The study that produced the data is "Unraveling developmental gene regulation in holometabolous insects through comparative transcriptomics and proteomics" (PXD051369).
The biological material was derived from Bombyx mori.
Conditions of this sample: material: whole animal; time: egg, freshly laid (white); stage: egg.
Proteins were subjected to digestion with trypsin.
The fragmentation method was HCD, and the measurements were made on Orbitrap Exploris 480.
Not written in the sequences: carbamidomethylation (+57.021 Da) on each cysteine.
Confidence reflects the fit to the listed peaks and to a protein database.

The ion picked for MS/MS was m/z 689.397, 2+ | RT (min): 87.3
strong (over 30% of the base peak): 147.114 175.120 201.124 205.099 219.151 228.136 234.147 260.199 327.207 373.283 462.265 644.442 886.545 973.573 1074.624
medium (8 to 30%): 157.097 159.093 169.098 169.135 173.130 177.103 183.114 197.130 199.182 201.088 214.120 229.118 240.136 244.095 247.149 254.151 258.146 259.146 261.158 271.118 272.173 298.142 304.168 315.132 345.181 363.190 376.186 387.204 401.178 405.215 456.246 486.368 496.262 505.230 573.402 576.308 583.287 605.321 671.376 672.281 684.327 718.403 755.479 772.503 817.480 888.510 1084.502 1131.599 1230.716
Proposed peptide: FGVTSNQASIILK
Confidence in the match: 99%
Explained intensity: 53%; Backbone bonds with an ion: 12 of 12
Ion assignments:
147.114 → y(1)
157.097 → int. GV
173.130 → int. VT-CO
177.103 → a(2)
183.114 → int. VT-H2O
201.124 → int. VT
205.099 → b(2)
240.136 → int. GVT-H2O
258.146 → int. GVT
260.199 → y(2)
304.168 → b(3)
345.181 → int. GVTS
373.283 → y(3)
387.204 → b(4)-H2O
401.178 → int. SNQA
405.215 → b(4)
486.368 → y(4)
573.402 → y(5)
644.442 → y(6)
755.479 → y(7)-NH3
772.503 → y(7)
886.545 → y(8)
973.573 → y(9)
1074.624 → y(10)
1230.716 → y(12)
Apparently also in the isolation window: FVNEAVLSLEEK, 2+, precursor 689.37. Ions: y(5) 605.321, y(6) 718.403, y(8) 888.510, y(10) 1131.599